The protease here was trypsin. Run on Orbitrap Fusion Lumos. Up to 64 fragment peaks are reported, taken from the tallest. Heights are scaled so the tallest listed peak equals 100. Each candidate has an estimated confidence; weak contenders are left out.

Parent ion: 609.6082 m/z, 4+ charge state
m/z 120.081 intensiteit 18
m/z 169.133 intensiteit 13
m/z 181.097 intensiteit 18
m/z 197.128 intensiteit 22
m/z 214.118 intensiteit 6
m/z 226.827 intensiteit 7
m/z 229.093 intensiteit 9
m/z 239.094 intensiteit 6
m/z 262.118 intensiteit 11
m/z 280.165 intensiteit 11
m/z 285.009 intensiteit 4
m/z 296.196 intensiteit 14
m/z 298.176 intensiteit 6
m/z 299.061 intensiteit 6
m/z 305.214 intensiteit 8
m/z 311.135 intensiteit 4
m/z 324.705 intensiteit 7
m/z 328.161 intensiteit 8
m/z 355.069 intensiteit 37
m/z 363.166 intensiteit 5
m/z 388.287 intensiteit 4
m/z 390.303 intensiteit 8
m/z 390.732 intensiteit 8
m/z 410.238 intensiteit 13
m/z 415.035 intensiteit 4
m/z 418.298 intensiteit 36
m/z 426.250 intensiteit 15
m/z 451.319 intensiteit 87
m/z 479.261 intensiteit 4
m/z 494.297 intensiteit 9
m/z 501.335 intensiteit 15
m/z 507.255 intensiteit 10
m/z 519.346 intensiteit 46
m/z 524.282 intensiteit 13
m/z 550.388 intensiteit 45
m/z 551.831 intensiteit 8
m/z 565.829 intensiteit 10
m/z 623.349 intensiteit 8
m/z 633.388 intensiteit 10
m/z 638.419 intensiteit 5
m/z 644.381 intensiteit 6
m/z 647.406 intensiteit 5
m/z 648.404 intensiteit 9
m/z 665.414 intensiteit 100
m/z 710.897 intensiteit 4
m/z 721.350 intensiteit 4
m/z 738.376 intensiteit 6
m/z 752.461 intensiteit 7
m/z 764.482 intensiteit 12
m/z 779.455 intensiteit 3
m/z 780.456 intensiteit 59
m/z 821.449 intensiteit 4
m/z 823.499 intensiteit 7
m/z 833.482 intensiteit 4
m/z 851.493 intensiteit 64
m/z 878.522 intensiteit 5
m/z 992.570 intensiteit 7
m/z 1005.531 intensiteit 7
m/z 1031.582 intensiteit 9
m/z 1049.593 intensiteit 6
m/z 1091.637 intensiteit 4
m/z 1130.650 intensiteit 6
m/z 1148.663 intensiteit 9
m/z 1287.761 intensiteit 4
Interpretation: [+304.2071]-ITFNAPTVPVVNNVDVK[+304.2071]
Certainty: 0.99
PTMs: a TMTpro tag on the N-terminus and a TMTpro tag on K17; Elemental formula: C99[13C]14H185N23[15N]4O31; Error: -1.8 ppm; Matched intensity: 80%; Bond coverage: 13 of 16; Order not shown by the fragments: F3-N4, P6-T7, P9-V10
Ion assignments: y1 = 451.319; y2 = 550.388; y3 = 665.414; y4 = 764.482; y5 = 878.522; y6 = 992.570; y7 = 1091.637; y9 = 1287.761; y9++ = 644.381; b1 = 418.298; b2 = 519.346; b4 = 780.456; b5 = 851.493; b7 = 1049.593; b8 = 1148.663; y3-H2O = 647.406; b2-H2O = 501.335; b3-H2O = 648.404; b5-H2O = 833.482; b7-H2O = 1031.582; b8-H2O = 1130.650; a1 = 390.303; a3 = 638.419; a4 = 752.461; a5 = 823.499; internal VP-CO = 169.133; internal VP = 197.128; internal VN = 214.118; internal NN = 229.093; internal FN = 262.118; internal PTV-H2O = 280.165; internal VPV = 296.196; internal PTV = 298.176; internal VNN = 328.161; internal TFN = 363.166; internal PVVN = 410.238; internal PTVPV = 494.297; internal PVVNN = 524.282; internal PVVNNV = 623.349; immonium F = 120.081; tag ion = 305.214